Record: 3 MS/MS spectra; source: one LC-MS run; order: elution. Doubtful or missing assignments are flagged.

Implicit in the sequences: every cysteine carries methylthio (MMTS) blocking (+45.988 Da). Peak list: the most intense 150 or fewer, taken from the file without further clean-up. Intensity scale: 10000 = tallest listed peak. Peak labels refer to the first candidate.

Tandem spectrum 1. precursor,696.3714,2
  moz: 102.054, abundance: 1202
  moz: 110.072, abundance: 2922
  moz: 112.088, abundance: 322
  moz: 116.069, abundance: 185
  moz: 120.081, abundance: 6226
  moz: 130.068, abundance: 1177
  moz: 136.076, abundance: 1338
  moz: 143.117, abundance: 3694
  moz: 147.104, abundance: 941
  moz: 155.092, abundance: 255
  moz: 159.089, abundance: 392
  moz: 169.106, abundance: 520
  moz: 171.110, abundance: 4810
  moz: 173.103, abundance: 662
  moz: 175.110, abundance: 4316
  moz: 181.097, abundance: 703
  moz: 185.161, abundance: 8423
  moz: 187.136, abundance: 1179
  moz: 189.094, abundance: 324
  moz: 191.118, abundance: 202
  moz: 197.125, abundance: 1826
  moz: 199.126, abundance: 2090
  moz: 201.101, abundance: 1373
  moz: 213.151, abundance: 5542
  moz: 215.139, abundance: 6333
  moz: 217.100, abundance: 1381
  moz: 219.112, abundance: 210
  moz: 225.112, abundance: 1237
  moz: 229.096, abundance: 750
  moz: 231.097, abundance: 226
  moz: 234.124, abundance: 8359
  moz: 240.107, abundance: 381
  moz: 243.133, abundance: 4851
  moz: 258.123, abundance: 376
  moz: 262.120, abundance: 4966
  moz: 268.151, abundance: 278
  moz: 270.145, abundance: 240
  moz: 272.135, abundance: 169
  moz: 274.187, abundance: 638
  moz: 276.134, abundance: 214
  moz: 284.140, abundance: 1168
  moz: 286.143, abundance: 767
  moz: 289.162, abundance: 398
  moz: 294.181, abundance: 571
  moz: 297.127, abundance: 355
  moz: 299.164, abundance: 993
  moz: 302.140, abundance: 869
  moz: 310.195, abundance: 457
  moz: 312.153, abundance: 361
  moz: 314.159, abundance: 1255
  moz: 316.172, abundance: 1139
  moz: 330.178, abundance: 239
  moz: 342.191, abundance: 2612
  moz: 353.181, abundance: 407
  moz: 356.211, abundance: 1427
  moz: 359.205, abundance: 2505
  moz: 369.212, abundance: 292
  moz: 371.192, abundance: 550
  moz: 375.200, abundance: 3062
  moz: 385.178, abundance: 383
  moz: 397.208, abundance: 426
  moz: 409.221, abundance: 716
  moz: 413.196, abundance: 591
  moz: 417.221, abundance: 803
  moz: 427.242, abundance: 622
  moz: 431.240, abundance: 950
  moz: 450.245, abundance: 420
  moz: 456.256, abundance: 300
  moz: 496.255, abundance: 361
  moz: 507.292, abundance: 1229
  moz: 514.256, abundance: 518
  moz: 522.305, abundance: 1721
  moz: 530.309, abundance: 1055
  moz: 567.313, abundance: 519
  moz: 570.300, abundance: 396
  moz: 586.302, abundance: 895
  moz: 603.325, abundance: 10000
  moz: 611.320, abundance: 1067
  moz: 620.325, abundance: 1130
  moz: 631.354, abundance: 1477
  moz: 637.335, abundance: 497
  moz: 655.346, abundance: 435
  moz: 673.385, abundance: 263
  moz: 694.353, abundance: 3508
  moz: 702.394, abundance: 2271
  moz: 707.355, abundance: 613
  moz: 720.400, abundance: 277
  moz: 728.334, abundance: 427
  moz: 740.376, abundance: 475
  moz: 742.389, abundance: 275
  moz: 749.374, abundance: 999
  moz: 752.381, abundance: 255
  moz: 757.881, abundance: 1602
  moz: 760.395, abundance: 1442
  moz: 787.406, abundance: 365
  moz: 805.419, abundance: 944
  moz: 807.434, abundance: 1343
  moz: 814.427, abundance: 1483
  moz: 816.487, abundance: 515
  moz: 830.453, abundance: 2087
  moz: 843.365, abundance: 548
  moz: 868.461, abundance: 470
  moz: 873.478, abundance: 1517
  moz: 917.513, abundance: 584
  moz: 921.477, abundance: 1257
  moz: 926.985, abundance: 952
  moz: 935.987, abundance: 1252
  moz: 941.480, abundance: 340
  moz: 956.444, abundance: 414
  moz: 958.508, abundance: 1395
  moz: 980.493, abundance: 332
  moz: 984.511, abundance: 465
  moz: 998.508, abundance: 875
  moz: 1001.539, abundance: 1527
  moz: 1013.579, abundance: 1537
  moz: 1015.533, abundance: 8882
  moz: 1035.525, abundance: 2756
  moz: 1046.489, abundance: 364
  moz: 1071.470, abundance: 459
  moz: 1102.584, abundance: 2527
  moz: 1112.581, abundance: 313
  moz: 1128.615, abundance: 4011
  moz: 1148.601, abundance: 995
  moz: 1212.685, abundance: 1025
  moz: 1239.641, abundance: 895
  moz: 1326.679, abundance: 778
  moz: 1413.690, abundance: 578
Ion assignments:
a(1)	102.054
imm. R-NH3	112.088
imm. Y	136.076
a(2)	215.139
b(2)	243.133
b(3)	356.211
y(3)	409.221
y(4)	522.305
y(11)++	631.354
y(5)	637.335
y(6)	694.353
y(7)	807.434
y(8)	921.477
y(9)	1035.525
y(10)	1148.601
Putative IDs:
* ELINNLGDIYAR isolated at M+1 (0.98)
PTMs: none
Formula: C61H99N17O20
Bond coverage: 9 of 11

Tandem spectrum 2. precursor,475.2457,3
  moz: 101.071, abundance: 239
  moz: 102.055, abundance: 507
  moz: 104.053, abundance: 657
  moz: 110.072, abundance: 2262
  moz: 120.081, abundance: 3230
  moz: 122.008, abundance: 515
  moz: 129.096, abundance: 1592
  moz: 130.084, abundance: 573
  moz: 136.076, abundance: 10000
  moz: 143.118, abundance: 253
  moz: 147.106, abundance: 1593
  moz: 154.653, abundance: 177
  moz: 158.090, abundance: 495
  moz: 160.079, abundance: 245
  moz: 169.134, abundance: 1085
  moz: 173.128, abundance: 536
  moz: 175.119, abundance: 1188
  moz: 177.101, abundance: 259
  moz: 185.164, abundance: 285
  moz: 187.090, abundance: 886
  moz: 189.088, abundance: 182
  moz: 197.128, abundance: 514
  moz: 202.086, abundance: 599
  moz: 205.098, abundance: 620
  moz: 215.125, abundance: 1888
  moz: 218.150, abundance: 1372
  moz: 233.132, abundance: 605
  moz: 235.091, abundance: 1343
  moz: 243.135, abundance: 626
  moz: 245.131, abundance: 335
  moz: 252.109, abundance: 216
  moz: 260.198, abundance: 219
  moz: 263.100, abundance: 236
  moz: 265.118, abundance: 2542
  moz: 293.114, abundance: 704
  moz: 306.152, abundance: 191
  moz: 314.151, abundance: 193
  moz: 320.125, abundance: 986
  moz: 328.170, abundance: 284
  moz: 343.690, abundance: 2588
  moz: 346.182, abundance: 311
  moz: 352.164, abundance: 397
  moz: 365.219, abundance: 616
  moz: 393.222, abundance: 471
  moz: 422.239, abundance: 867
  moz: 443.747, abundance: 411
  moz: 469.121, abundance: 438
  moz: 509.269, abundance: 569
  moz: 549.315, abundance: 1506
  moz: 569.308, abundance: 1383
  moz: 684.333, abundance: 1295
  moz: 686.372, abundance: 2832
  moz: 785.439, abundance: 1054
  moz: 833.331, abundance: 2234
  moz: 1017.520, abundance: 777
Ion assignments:
imm. E	102.055
imm. M	104.053
imm. H	110.072
imm. F	120.081
imm. Y	136.076
y(1)-NH3	158.090
y(1)	175.119
internal EL	243.135
internal LM	245.131
internal HN	252.109
a(2)	265.118
b(2)	293.114
y(5)++	343.690
y(6)++	393.222
y(7)++	443.747
y(8)++	509.269
y(4)	549.315
y(5)	686.372
y(6)	785.439
y(8)	1017.520
Putative IDs:
* YELMTVHNLFR isolated at M+1 (0.99)
PTMs: none
Formula: C65H99N17O17S
Bond coverage: 7 of 10

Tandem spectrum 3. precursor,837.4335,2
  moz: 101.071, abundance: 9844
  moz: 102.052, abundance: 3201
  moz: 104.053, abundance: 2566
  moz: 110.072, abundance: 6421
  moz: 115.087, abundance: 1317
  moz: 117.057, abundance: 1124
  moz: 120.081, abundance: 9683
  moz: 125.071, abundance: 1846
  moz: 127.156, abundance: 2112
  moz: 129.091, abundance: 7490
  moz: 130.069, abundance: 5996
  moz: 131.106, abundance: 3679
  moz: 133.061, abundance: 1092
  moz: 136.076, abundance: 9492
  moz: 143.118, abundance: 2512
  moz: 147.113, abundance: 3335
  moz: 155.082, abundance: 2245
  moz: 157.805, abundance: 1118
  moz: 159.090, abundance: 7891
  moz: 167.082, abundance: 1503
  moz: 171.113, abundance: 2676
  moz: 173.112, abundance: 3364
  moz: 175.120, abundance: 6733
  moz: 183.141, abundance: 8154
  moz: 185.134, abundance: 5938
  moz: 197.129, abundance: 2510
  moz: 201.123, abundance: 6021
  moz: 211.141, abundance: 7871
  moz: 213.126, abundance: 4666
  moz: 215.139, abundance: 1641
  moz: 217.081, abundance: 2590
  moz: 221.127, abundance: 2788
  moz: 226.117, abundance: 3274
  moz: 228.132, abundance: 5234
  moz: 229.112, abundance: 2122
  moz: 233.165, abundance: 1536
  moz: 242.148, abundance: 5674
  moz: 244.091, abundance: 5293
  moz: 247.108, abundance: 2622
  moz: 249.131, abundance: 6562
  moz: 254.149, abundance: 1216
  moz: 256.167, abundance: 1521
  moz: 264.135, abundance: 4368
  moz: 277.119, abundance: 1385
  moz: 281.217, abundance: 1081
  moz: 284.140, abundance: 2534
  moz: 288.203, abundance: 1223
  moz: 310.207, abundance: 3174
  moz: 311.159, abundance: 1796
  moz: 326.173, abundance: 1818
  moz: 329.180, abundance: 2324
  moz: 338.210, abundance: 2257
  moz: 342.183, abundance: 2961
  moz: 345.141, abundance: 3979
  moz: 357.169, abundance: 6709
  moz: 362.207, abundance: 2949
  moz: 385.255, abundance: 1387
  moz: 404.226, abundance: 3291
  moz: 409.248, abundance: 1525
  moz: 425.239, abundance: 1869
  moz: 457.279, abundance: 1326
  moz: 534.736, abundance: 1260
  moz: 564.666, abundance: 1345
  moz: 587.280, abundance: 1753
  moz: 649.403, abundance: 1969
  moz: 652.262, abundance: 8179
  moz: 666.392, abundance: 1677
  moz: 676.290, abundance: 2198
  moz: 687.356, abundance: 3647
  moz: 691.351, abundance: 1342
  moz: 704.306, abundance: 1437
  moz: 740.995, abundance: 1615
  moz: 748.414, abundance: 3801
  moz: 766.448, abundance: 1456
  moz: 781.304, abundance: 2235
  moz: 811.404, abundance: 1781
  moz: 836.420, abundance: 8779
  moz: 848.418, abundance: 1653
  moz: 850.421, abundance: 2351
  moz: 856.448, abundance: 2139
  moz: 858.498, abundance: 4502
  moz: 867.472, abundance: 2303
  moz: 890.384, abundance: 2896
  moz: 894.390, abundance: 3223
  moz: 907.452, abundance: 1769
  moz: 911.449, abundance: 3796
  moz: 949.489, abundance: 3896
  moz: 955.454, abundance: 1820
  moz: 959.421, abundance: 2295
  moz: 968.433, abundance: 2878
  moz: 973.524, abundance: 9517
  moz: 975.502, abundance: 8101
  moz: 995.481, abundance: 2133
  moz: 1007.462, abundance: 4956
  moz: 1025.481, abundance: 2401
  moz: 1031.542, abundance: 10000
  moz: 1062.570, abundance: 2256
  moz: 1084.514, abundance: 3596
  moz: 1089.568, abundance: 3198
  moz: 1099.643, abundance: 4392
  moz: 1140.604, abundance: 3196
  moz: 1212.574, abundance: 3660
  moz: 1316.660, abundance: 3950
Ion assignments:
imm. Q	101.071
imm. M	104.053
y(1)	147.113
b(2)	242.148
a(3)	329.180
y(5)	652.262
b(6)	666.392
y(6)	781.304
y(7)	894.390
y(8)	1007.462
y(11)	1316.660
Putative IDs:
* LQDPLVLLEPQCMK isolated at M+1 (0.75)

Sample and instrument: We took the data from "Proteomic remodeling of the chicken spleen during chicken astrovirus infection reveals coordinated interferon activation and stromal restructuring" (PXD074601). Sampled organism(s): Gallus gallus. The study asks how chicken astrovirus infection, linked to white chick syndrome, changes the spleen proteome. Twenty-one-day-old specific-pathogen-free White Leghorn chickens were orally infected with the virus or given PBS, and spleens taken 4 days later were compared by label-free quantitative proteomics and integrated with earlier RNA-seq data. Spleen homogenized in SDS buffer, FASP digestion with trypsin/LysC after TCEP reduction and MMTS alkylation; nanoAcquity UPLC RP-18 160 min gradient, Q Exactive, data-dependent top-12 MS/MS, label-free quantification. Sample conditions: strain: specific-pathogen-free White Leghorn; material: spleen; time: 4 days post-infection. Proteolysis: trypsin. Spectra were acquired on Q Exactive.